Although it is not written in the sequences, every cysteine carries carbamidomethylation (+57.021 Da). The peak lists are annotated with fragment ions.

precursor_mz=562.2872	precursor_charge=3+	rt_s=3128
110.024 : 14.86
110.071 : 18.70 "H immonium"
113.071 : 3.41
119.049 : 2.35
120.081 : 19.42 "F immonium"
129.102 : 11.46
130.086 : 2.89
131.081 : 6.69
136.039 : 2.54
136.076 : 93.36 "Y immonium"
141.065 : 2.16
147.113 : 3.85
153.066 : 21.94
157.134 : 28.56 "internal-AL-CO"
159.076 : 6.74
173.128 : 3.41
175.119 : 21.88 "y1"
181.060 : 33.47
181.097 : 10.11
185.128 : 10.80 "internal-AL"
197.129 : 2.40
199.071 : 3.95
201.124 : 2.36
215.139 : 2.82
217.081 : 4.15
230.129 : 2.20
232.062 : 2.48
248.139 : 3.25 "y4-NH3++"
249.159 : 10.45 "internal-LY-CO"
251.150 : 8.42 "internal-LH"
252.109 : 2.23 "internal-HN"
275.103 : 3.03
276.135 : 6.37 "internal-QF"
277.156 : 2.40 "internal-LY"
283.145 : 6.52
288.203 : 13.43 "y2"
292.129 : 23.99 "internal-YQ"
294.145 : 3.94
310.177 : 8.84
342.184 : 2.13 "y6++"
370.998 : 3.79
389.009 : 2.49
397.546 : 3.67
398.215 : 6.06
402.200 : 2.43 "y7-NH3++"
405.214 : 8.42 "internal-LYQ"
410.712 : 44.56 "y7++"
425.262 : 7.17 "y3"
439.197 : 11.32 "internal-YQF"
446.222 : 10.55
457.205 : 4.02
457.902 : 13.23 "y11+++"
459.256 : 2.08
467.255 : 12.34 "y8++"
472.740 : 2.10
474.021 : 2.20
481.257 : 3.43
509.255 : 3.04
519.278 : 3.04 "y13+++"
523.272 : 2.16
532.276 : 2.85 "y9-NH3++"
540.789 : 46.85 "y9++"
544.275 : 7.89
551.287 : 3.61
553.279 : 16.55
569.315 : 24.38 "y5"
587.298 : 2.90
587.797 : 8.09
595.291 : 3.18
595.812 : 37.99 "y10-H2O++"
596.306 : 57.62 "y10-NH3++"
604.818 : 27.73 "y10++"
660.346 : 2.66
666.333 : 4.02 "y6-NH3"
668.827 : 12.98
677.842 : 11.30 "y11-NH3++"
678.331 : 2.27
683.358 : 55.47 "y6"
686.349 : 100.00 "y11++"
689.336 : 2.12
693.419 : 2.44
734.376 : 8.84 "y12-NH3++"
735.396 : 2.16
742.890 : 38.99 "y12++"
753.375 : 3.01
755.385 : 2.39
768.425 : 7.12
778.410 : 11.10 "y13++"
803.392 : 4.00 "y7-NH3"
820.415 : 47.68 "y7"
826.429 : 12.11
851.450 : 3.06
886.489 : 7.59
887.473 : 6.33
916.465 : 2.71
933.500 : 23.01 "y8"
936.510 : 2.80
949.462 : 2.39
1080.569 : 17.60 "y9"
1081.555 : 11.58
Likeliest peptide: Q[+0.9840]ALYQFLHNGSHLR, 0.85; else something else, 0.15
Elemental formula: C76H113N23O21; Backbone bonds with an ion: 12 of 13; Source protein: Inositol hexakisphosphate kinase 3 (IP6K3, Q96PC2); Neutral mass: 1683.840 Da; Stretches of unproven order: G10-S11

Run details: organism=Homo sapiens. Enzyme used for proteolysis: trypsin. Tandem mass spectra were obtained by HCD.